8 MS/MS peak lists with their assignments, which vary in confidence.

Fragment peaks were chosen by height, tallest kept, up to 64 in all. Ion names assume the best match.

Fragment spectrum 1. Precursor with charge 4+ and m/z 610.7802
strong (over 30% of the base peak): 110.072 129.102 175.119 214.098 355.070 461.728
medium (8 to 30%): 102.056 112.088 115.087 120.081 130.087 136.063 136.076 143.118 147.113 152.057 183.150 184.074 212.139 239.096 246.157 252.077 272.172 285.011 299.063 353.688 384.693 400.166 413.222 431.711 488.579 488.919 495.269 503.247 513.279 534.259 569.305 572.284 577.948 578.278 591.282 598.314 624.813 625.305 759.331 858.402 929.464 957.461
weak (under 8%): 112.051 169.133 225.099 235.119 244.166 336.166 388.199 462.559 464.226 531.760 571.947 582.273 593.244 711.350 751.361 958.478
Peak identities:
175.12: y1
534.26: y6
336.17: y7++
384.69: y8++
461.73: y10++
759.33: b7
858.40: b8
957.46: b9
591.28: b11++
751.36: y8-NH3
503.25: y11-H3PO4++
531.76: y12-H3PO4++
624.81: y14-H3PO4++
582.27: b11-H2O++
929.46: a9
102.06: immonium E
110.07: immonium H
112.09: immonium R-NH3
Peptide call: AREESEGVVHSVGT[Phospho]PGPHSGSAGR
Confidence in the match: 98%

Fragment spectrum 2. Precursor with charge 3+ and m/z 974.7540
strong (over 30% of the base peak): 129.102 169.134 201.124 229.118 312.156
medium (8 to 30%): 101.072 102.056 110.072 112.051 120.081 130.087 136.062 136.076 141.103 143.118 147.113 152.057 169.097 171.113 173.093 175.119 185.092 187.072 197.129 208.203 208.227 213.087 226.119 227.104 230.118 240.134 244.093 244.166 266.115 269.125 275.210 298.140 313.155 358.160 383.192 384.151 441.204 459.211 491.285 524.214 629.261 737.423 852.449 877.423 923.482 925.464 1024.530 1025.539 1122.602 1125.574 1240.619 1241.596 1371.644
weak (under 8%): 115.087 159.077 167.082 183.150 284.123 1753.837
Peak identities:
147.11: y1
275.21: y2
491.29: y4
737.42: y6
852.45: y7
923.48: y8
1024.53: y9
1125.57: y10
1240.62: y11
1371.64: y12
1753.84: y16
877.42: y16++
229.12: b2
358.16: b3
459.21: b4
129.10: y1-H2O
130.09: y1-NH3
441.20: b4-H2O
201.12: a2
312.16: int PVD
383.19: int APVD
629.26: int PVDAMD
101.07: immonium Q
102.06: immonium E
120.08: immonium F
1025.54: y9 13C
Peptide call: DLETAS[Phospho]AQDSAPVDAMDTTADFVSEKK
Confidence in the match: 60%
Not ruled out: DLETASAQDS[Phospho]APVDAMDTTADFVSEKK 35%

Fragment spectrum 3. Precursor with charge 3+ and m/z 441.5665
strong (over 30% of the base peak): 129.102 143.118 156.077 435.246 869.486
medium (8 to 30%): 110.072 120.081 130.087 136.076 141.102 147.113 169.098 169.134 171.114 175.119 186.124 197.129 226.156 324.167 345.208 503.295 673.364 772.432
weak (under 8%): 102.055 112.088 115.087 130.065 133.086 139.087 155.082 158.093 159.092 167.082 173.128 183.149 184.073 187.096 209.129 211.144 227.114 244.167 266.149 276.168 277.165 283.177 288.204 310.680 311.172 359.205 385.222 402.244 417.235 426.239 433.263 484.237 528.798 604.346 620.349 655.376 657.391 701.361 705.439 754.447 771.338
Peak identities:
175.12: y1
288.20: y2
402.24: y3
503.30: y4
604.35: y5
771.34: y6
484.24: y8++
171.11: b2
158.09: y1-NH3
385.22: y3-NH3
673.36: y6-H3PO4
772.43: y7-H3PO4
869.49: y8-H3PO4
435.25: y8-H3PO4++
143.12: a2
283.18: int GKP
112.09: immonium R-NH3
Peptide call: GLGKPVS[Phospho]TTNLR
Confidence in the match: 95%

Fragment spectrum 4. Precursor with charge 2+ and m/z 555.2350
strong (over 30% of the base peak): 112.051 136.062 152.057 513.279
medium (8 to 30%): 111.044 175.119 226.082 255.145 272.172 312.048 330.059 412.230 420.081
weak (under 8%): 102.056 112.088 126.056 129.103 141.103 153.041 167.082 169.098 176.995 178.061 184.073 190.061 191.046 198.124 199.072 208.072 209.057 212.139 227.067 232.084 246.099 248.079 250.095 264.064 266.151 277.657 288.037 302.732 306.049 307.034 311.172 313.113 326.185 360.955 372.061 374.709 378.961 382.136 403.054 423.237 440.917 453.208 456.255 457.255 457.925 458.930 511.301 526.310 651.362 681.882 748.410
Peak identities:
175.12: y1
272.17: y2
513.28: y5
255.15: y2-NH3
199.07: b2-H2O
313.11: b4-H2O
102.06: a1
112.09: immonium R-NH3
Peptide call: ESGGS[Phospho]VPGSPR
Confidence in the match: 70%
Not ruled out: ES[Phospho]GGSVPGSPR 15%

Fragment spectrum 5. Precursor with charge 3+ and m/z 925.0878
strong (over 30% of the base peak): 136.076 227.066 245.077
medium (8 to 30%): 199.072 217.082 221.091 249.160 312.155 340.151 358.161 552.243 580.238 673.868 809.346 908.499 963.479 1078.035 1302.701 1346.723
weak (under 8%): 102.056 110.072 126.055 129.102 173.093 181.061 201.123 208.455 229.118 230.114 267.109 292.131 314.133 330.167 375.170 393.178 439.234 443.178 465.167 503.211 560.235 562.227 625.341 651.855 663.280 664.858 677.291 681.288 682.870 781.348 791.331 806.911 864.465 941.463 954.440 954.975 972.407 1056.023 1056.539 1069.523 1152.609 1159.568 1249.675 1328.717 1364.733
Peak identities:
245.08: b2
358.16: b3
129.10: y1-H2O
908.50: y9-H3PO4
1152.61: y11-H3PO4
1249.68: y12-H3PO4
625.34: y12-H3PO4++
1346.72: y13-H3PO4
673.87: y13-H3PO4++
806.91: y15-H3PO4++
963.48: y18-H3PO4++
1078.04: y21-H3PO4++
1159.57: y22-H3PO4++
227.07: b2-H2O
340.15: b3-H2O
503.21: b4-H2O
560.24: b5-H2O
102.06: a1
217.08: a2
330.17: a3
173.09: int AT
201.12: int DI-CO
221.09: int YG
229.12: int DI
230.11: int GAT
267.11: int EH
292.13: int YGA
314.13: int PTD
393.18: int YGAT
439.23: int PPPF
443.18: int PTDE
580.24: int PTDEH
677.29: int PTDEHP
110.07: immonium H
136.08: immonium Y
Peptide call: EDIYGATPTDEHPPPFPPRPTS[Phospho]SGK
Confidence in the match: 35%
Not ruled out: EDIYGATPTDEHPPPFPPRPTSS[Phospho]GK 30%; EDIYGATPTDEHPPPFPPRPT[Phospho]SSGK 25%

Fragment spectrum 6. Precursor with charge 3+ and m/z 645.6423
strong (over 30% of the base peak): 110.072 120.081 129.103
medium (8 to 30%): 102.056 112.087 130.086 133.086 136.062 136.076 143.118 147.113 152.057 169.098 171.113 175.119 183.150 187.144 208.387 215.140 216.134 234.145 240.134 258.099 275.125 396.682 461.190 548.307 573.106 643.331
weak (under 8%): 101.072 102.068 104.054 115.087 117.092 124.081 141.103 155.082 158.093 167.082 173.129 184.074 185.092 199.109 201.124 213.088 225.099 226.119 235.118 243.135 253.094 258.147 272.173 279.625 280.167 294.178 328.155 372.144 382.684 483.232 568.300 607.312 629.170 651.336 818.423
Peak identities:
147.11: y1
234.15: y2
275.13: b2
461.19: b4
279.63: b5++
328.16: b6++
396.68: b7++
129.10: y1-H2O
130.09: y1-NH3
216.13: y2-H2O
215.14: y4-NH3++
818.42: y8-H3PO4
372.14: b3-H2O
110.07: immonium H
Peptide call: HHDAPPHVKS[Phospho]DTSLVSK
Confidence in the match: 65%
Not ruled out: HHDAPPHVKSDTS[Phospho]LVSK 15%; HHDAPPHVKSDT[Phospho]SLVSK 15%

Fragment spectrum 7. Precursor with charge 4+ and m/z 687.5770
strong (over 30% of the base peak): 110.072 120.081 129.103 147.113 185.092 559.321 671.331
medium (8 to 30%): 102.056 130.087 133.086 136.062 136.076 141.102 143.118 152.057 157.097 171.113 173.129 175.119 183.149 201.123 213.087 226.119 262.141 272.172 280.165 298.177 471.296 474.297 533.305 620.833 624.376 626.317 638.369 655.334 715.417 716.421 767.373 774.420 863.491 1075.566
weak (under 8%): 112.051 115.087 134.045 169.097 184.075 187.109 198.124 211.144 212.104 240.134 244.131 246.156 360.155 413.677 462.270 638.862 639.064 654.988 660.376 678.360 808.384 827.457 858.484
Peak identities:
175.12: y1
462.27: y4
559.32: y5
280.17: y5++
660.38: y6
774.42: y7
827.46: y15++
413.68: b8++
110.07: immonium H
120.08: immonium F
Peptide call: GDRDHSGTST[Phospho]PARPIPTFNTPSSLR
Confidence in the match: 50%
Not ruled out: GDRDHSGTS[Phospho]TPARPIPTFNTPSSLR 30%; GDRDHS[Phospho]GTSTPARPIPTFNTPSSLR 5%

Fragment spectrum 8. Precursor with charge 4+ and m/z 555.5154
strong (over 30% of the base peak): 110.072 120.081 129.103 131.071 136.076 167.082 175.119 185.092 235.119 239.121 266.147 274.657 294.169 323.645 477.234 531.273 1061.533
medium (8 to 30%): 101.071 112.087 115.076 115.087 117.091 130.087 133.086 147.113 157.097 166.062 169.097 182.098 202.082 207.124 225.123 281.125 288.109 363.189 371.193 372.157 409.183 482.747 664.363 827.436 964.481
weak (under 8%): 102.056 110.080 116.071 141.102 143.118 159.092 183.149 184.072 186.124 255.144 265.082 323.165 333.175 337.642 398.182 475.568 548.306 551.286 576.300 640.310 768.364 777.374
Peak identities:
147.11: y1
551.29: y4
664.36: y5
827.44: y6
964.48: y7
482.75: y7++
1061.53: y8
531.27: y8++
294.17: b2
288.11: b4++
337.64: b5++
129.10: y1-H2O
130.09: y1-NH3
363.19: b3-H3PO4
182.10: b3-H3PO4++
477.23: b4-H3PO4
239.12: b4-H3PO4++
576.30: b5-H3PO4
372.16: b6-H2O++
777.37: b7-H3PO4
157.10: int PS-CO
167.08: int PS-H2O
184.07: int SN-H2O
185.09: int PS
202.08: int SN
207.12: int PH-CO
235.12: int PH
371.19: int LEQ
398.18: int PHY
640.31: int PHYLE
768.36: int PHYLEQ
101.07: immonium Q
102.06: immonium E
110.07: immonium H
112.09: immonium R-NH3
120.08: immonium F
136.08: immonium Y
Peptide call: RHS[Phospho]NVSNPSVPHYLEQFK
Confidence in the match: 99%

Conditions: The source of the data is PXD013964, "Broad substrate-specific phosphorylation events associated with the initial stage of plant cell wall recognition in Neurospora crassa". Biological source: Neurospora crassa. Protein cleavage by trypsin. Mass spectrometer: Q Exactive.